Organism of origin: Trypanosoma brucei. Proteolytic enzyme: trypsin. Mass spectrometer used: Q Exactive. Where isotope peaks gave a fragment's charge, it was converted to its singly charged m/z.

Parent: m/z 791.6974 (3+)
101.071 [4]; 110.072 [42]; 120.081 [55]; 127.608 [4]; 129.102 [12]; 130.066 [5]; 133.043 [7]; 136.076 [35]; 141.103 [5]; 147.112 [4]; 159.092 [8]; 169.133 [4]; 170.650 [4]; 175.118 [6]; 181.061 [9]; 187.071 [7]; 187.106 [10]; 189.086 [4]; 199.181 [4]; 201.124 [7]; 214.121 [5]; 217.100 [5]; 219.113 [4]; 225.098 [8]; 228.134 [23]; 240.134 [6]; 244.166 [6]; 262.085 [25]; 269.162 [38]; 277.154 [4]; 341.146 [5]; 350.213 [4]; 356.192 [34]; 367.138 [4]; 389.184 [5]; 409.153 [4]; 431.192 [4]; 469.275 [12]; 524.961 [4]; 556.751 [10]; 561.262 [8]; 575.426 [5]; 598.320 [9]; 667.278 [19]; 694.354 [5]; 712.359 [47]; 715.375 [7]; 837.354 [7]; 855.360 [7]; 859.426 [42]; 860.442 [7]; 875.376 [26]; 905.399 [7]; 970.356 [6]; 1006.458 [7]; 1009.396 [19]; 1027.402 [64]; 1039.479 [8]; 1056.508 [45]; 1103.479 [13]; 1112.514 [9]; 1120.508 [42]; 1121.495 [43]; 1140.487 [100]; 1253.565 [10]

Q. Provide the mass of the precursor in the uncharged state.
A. 2372.070 Da, i.e. (m/z − 1.00728) × 3.

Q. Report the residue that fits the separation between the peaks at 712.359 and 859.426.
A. The distance between the peaks is 147.067, which fits the residue mass of phenylalanine (F), 147.068.

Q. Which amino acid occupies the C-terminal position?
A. Leucine or isoleucine, L/I.

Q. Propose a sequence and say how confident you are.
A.
1. VNNHDSSTN(+0.98)GLINM(+15.99)FNELSHL (0.98)

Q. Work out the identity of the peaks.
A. 269.162 y2 +HL, 356.192 y3 +S, 469.275 y4 +L, 598.320 y5 +E, 712.359 y6 +N, 859.426 y7 +F, 1006.458 y8 +M(+15.99), 1120.508 y9 +N, 214.121 b2 +VN, 667.278 b6, 855.360 b8 +ST, 1027.402 b10 +N(+0.98)G, 1140.487 b11 +L, 1253.565 b12 +I, 1121.495 b20++, 694.354 y6-H2O, 1056.508 y9-CH4SO, 1103.479 y9-NH3, 837.354 b8-H2O, 1009.396 b10-H2O, 189.086 int ST, 201.124 int LS, 225.098 int SH, 228.134 int IN, 262.085 int NM(+15.99), 367.138 int NHD, 409.153 int NM(+15.99)F, 110.072 immonium H, 120.081 immonium F

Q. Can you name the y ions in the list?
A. y2, y3, y4, y5, y6, y7, y8 and y9.

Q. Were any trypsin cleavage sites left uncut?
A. Count: 0.

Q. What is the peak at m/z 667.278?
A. At m/z 667.278: b6, corresponding to the first 6 residues (VNNHDS), charge 1+.

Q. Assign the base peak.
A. m/z 1140.487 is b11: the first 11 residues (VNNHDSSTNGL), charge 1+.